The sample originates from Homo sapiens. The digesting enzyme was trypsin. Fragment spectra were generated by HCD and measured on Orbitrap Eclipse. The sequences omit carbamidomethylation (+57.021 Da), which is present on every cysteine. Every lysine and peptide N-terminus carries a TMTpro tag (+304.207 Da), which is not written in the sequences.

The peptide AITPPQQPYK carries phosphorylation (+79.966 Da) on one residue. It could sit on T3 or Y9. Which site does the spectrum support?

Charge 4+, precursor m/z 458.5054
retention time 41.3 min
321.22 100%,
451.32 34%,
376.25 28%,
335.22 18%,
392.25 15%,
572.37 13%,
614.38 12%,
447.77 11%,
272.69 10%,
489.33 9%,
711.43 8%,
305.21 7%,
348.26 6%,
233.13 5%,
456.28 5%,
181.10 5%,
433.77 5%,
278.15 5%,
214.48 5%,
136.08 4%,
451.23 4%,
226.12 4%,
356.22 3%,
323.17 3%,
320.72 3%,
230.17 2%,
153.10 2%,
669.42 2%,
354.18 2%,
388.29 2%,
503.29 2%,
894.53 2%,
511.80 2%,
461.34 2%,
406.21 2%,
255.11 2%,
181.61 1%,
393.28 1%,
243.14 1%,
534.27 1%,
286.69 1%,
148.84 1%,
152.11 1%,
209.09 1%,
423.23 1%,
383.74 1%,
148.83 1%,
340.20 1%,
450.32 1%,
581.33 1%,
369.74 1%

T3 fits y3++ at 356.22, y2 at 614.38 and y3 at 711.43; the alternative, Y9, fails to. The peptide is AIT[Phospho]PPQQPYK, with the modification on T3.

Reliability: 0.99
Fragment annotation: 136.08 immonium Y, 305.21 cleaved tag, 323.17 internal PPQ, 348.26 a1, 354.18 internal PQQ, 356.22 y3++, 376.25 b1, 451.23 internal PPQQ, 451.32 y1, 461.34 a2, 489.33 b2, 572.37 b3-H3PO4, 581.33 y7++, 614.38 y2, 669.42 b4-H3PO4, 711.43 y3, 894.53 b6-H3PO4